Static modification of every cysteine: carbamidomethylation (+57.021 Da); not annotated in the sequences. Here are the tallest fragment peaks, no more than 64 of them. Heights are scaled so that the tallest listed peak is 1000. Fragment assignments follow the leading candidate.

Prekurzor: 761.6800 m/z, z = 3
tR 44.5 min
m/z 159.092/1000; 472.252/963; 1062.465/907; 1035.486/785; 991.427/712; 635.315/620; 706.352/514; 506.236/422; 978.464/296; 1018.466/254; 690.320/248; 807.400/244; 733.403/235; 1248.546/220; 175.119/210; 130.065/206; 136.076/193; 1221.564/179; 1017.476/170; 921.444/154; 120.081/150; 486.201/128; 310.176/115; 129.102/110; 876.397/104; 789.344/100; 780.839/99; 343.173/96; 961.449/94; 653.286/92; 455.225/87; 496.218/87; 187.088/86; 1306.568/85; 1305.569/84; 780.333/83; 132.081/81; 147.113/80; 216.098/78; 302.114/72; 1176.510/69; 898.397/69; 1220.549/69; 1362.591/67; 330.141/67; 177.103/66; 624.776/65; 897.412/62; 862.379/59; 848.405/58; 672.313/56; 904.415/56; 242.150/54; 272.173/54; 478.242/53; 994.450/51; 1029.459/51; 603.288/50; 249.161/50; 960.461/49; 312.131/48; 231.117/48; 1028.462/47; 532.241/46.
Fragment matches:
136.08,imm. Y
159.09,imm. W
175.12,y1
216.10,internal NT
302.11,internal WD
330.14,internal GGNT
343.17,b3
455.23,y4-NH3
472.25,y4
478.24,a4
486.20,internal PSWD
496.22,b8++
506.24,b4
603.29,b5
624.78,b10++
635.32,y5
653.29,b11++
672.31,b6-H2O
690.32,b6
706.35,y6
780.33,b14-H2O++
780.84,b14-H2O++ isotope
789.34,b14++
807.40,y7
848.41,a7
876.40,b7
904.42,y8-NH3
921.44,y8
960.46,y9-H2O
978.46,y9
991.43,b8
1017.48,y10-H2O
1018.47,y10-NH3
1035.49,y10
1062.47,b9
1220.55,a10
1221.56,y11
1248.55,b10
1305.57,b11
1306.57,b11 isotope
1362.59,b12
Candidates, best first:
- RGEYPSWDAWGGNTAYPAER - 99%
Modified residues: none
Molecular formula: C102H139N29O32
Explained intensity: 84%
Backbone bonds with an ion: 15 of 19
Protein match: Beta-crystallin A4 (CRYBA4, P53673)
Protein positions: 71-90
Observed mass: 2282.018 Da
Order not shown by the fragments: R1-E3, P17-E19

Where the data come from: The sample originates from Homo sapiens. Method used for fragmentation: HCD.